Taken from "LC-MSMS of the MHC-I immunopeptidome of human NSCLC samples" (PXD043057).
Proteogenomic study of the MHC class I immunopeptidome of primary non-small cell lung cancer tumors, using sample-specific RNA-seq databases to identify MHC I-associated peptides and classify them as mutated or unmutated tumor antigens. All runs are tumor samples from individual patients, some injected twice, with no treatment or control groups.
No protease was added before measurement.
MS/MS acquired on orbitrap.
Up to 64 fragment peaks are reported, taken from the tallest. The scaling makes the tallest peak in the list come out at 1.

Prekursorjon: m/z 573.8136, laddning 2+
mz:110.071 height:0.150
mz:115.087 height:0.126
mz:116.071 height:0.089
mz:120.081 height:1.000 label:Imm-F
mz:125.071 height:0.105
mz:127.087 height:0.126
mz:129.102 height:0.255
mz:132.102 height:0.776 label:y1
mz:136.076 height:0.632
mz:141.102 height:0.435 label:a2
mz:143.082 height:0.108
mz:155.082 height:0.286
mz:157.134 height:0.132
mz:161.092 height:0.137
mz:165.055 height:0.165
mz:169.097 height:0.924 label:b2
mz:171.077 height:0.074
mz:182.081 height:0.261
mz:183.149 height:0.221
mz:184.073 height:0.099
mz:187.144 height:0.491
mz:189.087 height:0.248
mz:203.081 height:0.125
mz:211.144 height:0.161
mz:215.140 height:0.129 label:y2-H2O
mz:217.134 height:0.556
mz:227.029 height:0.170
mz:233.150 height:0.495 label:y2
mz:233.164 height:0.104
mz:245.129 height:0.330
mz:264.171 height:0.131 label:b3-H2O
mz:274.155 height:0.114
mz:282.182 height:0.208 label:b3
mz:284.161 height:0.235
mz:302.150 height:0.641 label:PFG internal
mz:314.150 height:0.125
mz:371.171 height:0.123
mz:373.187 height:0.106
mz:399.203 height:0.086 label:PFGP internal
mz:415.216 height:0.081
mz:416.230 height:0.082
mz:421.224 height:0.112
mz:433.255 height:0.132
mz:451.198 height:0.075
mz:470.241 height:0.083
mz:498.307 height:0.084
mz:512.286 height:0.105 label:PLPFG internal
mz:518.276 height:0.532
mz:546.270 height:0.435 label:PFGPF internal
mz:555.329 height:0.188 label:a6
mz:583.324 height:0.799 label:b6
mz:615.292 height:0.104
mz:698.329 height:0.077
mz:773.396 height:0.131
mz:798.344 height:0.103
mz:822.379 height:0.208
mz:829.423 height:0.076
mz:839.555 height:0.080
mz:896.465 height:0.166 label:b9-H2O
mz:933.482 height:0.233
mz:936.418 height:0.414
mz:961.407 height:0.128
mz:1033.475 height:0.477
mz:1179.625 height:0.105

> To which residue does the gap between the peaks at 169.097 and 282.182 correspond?
The step is 113.085; leucine or isoleucine (L/I) has residue mass 113.084 and matches it.

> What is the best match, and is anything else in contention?
APLPFGPFSTL
Confidence: 0.99
Other possibilities: none close